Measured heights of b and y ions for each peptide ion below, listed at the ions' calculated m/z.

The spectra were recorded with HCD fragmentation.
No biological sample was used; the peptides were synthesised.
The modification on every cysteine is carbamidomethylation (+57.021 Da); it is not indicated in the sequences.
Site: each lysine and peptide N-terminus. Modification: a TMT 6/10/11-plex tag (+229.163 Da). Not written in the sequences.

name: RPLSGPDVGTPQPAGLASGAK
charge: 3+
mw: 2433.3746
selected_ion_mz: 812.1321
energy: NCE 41
mz: [476.7743,591.3663,662.4034,504.3343,376.2757,952.5413,554.8193,1000.5989,832.5090,386.2713,605.3431,447.3128,717.8987,526.3085,903.5461,775.4875,1108.6312,1209.6790,653.8694,370.7345,419.2608,740.4617,500.8031,1051.6097,1434.7903,342.2237,683.4402,801.9437,830.4544]
y: [100,67,49,35,31,30,24,24,21,17,16,13,10,9,8,6,6,5,4,3,3,3,2,2,2,1,1,1,1]
ann: ["b7(2+)","y4","y5","y3","y1","b7","b9(2+)","y9","y7","b1","b10(2+)","y2","b12(2+)","b8(2+)","y8","y6","b9","b10","b11(2+)","b5(2+)","b6(2+)","b5","y9(2+)","b8","b12","b4(2+)","b4","b14(2+)","b15(2+)"]

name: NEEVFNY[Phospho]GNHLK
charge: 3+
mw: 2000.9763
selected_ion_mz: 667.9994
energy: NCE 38
mz: [376.2757,489.3598,701.3668,602.2983,313.7130,848.4351,962.4781,626.4187,344.2131,473.2557,797.4831,1376.5721,520.7600,757.3192,577.7815,651.3157,740.4617,370.7345,1262.5292,399.2452,700.8499]
y: [100,72,53,45,25,23,18,17,11,11,10,10,9,9,6,6,5,4,4,3,3]
ann: ["y1","y2","b4","b3","y3(2+)","b5","b6","y3","b1","b2","y5","b9","y6(2+)","b10(2+)","y7(2+)","y8(2+)","y4","y4(2+)","b8","y5(2+)","y9(2+)"]

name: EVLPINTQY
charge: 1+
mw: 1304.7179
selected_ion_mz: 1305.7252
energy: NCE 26
mz: [571.3653,735.3672,781.5021,1124.6512,458.2812,895.5450,996.5927,848.4512,359.2128,668.4180,947.5197,525.2303]
y: [100,42,38,30,27,27,24,13,9,8,3,1]
ann: ["b3","y6","b5","b8","b2","b6","b7","y7","b1","b4","y8","y4"]

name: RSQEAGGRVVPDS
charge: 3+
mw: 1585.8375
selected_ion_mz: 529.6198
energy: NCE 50
mz: [458.2459,473.3033,318.1296,365.7059,429.7352,193.6393,536.2964,106.0499,915.4846,401.2245,221.0768,786.4105,857.4476,237.1553,301.1846,730.4045,386.2713,858.4631,585.8307,601.3619,801.4417,986.4902,417.1980]
y: [100,100,79,59,59,52,34,28,28,24,21,21,21,17,17,17,14,14,10,10,7,7,3]
ann: ["b7(2+)","b2","y3","b4(2+)","b6(2+)","b1(2+)","b8(2+)","y1","b7","b5(2+)","y2","y8","y9","b2(2+)","b3(2+)","b4","b1","b6","b9(2+)","b3","b5","y10","y4"]

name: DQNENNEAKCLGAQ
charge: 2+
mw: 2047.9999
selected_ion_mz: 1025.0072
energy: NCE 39
mz: [345.1971,473.2557,587.2986,716.3412,1073.4697,751.3860,830.3842,944.4271,1144.5068,831.4013,916.4541,905.5076,976.5447,147.0764,887.9434,951.9727,1105.5873,218.1135,275.1350,1219.6302]
y: [100,33,32,29,26,23,21,21,21,20,15,12,12,11,4,4,4,2,2,2]
ann: ["b1","b2","b3","b4","b7","b9(2+)","b5","b6","b8","b10(2+)","b12(2+)","y6","y7","y1","b11(2+)","b13(2+)","y8","y2","y3","y9"]